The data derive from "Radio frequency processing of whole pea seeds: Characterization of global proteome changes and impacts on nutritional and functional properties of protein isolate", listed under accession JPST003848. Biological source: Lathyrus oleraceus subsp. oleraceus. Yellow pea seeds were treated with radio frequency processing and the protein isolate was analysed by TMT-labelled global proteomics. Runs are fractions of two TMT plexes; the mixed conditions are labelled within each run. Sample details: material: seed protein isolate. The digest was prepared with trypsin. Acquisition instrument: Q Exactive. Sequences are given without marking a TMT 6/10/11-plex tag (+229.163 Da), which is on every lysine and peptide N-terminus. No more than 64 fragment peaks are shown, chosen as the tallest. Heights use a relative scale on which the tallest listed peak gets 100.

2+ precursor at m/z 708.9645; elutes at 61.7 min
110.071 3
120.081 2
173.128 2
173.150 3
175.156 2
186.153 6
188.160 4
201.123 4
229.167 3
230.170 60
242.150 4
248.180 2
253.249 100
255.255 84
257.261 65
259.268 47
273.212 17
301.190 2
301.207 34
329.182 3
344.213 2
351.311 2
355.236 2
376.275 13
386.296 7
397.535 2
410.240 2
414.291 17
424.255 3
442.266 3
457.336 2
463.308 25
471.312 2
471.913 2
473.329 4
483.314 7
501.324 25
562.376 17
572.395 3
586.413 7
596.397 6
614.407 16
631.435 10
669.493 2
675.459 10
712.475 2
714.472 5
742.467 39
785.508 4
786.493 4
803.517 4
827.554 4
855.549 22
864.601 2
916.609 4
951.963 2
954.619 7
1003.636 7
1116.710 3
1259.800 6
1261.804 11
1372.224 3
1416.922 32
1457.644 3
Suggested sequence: ALSLQLVSK
Match confidence: 0.99
Close rivals: nothing close
Formula: C59[13C]8H119N13[15N]2O17
Calculated monoisotopic mass: 1415.9117 Da
Explained intensity: 51%
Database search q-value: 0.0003
Species: Pisum sativum
Precursor neutral mass: 1415.914 Da
Order not shown by the fragments: none
Fragment assignments: whole tag 230.170 | b5 742.467 | b1 301.207 | p 1416.922 | y2 463.308 | b3 501.324 | b6 855.549 | y3 562.376 | b2 414.291 | a1 273.212 | b4 614.407 | y1 376.275 | y4 675.459 | a2 386.296 | y7 1003.636 | b7 954.619 | a4 586.413 | b3-18 483.314 | b4-18 596.397 | a5 714.472 | y5 803.517 | y6 916.609 | y5-17 786.493 | y5-18 785.508 | a3 473.329 | a6 827.554 | int. SLQ 329.182 | y8 1116.710 | int. LSLQ 442.266 | int. LQL 355.236